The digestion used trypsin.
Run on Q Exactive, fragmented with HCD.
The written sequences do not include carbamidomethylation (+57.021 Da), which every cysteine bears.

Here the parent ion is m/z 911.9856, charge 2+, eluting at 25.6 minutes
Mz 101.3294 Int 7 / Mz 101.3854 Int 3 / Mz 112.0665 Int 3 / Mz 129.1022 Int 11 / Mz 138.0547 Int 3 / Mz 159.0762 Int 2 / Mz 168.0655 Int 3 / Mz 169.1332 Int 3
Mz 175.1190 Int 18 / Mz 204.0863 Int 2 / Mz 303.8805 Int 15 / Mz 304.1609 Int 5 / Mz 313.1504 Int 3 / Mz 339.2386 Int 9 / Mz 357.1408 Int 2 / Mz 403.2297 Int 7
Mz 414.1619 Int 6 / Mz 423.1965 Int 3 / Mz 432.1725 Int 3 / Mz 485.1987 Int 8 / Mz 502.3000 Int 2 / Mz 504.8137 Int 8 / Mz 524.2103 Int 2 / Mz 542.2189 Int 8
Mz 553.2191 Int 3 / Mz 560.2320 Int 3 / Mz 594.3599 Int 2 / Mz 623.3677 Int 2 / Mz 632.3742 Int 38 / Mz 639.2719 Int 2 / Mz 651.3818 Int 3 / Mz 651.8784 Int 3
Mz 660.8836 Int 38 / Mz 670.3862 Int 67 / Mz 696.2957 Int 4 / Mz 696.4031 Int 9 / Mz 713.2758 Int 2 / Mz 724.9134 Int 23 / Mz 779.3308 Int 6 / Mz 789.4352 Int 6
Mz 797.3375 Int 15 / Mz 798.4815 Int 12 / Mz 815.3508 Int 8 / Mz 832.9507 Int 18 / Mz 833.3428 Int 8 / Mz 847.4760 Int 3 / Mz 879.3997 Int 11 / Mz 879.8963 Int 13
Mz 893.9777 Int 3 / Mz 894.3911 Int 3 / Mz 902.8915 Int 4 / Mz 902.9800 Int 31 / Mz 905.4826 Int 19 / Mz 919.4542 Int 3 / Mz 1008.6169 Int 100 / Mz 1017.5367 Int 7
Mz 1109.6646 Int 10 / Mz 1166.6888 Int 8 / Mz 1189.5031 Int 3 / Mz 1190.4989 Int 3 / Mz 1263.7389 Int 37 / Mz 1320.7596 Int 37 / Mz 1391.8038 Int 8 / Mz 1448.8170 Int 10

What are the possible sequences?
SASEGAGPGTPLKPAVVER
Confidence: near certain

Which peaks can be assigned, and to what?
159.08: b2
175.12: y1
304.16: y2
313.15: internal GPGT
339.24: internal PLK
357.14: b4-H2O
403.23: y3
414.16: b5-H2O
432.17: b5
485.20: b6-H2O
502.30: y4
504.81: y9 2+
542.22: b7-H2O
560.23: b7
594.36: internal PGTPLK
623.37: y12-H2O 2+
632.37: y12 2+
639.27: b8-H2O
651.88: y13-H2O 2+
660.88: y13 2+
670.39: y6
696.30: b9-H2O
696.40: y14 2+
724.91: y15 2+
789.44: y16 2+
797.34: b10-H2O
798.48: y7
815.35: b10
832.95: y17 2+
894.39: b11-H2O
902.98: precursor-H2O 2+
1008.62: y9
1109.66: y10
1166.69: y11
1263.74: y12
1320.76: y13
1391.80: y14
1448.82: y15